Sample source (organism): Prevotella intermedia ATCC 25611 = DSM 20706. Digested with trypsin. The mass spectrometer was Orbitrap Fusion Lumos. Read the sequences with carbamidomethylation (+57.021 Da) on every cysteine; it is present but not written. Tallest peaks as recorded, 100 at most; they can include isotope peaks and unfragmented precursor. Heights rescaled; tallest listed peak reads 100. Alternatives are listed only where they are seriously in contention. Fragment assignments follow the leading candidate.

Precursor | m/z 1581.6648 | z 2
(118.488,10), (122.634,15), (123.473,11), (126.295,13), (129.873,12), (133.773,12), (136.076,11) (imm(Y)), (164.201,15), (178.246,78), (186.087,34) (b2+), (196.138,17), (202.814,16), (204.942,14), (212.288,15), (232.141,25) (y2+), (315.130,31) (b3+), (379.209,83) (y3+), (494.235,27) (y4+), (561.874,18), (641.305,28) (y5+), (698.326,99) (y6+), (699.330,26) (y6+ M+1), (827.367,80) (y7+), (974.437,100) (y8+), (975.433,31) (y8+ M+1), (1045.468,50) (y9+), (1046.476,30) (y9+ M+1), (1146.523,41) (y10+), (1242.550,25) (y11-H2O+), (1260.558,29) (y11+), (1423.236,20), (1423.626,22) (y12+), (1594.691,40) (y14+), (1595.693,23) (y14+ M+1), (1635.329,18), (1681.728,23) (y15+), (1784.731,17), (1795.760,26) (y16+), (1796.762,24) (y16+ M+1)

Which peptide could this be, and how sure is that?
#1 NAEAYEGFGGGWQNSGNYNTAFEGFDFGR (confidence 0.99)